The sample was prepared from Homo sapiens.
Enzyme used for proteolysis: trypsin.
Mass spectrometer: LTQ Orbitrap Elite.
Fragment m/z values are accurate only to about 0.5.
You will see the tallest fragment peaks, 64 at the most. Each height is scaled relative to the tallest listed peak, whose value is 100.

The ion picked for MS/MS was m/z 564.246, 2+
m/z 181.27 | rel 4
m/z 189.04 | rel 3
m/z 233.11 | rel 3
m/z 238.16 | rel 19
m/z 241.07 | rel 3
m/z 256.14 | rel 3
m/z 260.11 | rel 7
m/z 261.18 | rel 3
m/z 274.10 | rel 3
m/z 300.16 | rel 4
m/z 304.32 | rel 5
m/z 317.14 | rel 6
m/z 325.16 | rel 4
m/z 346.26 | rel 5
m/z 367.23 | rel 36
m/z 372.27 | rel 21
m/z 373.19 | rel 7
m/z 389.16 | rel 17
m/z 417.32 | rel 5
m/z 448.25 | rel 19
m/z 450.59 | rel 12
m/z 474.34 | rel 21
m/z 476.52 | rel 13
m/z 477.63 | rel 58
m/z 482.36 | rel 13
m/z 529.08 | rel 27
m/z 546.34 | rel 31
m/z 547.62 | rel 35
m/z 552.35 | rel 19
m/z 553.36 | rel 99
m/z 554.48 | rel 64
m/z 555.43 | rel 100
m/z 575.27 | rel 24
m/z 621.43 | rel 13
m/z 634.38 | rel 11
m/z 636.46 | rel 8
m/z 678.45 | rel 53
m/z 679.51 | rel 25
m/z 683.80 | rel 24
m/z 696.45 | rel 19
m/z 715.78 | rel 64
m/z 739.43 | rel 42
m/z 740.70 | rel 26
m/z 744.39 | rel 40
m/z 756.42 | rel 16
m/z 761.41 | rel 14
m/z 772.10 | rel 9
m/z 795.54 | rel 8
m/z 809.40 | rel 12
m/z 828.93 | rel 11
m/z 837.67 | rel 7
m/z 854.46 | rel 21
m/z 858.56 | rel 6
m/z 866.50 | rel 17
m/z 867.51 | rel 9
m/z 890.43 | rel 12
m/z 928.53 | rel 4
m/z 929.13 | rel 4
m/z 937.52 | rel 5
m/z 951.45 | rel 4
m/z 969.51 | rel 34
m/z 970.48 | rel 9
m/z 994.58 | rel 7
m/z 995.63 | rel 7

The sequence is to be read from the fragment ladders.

For precursor m/z 564.246 and charge 2+: neutral mass 1126.477 Da.

y series, C-terminal end first, starting from the mass of water plus a proton (19.018):
y(n) 181.27: +162.25 = a gap (residues unknown)
y(n) 238.16: +56.89 = G
y(n) 367.23: +129.07 = E
y(n) 553.36: +186.13 = W
y(n) 739.43: +186.07 = W
y(n) 854.46: +115.03 = D
y(n) 969.51: +115.05 = D
Going from the last y ion to the whole peptide (MH+): 157.97 = a gap that may be A + S, or G + T (this step gives no order)

From a start of one proton (1.007), the b ions read from the N-terminal end:
b(n) 274.10: +273.09 = a gap that may be C(+57.02) + L/I, or S + W (this step gives no order)
b(n) 389.16: +115.06 = D
b(n) 575.27: +186.11 = W
b(n) 761.41: +186.14 = W
b(n) 890.43: +129.02 = E
Difference between MH+ less water and the last b ion: 219.04 = a gap (residues unknown)

Sequence with mass gaps: (157.97 Da)DDWWEG(162.25 Da).

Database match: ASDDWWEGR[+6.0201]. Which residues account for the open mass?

The gap of 157.97 is AS, calculated 158.069.
The gap of 162.25 is R[+6.0201], calculated 162.121.
Its calculated mass is 1126.478 Da, and the precursor gives 1126.477.

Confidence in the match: almost certain
Annotated peaks: 181.27 = y1; 238.16 = y2; 367.23 = y3; 553.36 = y4; 739.43 = y5; 854.46 = y6; 969.51 = y7; 529.08 = y8(2+); 274.10 = b3; 389.16 = b4; 575.27 = b5; 761.41 = b6; 890.43 = b7; 951.45 = y7-H2O; 256.14 = b3-H2O; 555.43 = p-H2O(2+); 970.48 = y7 iso1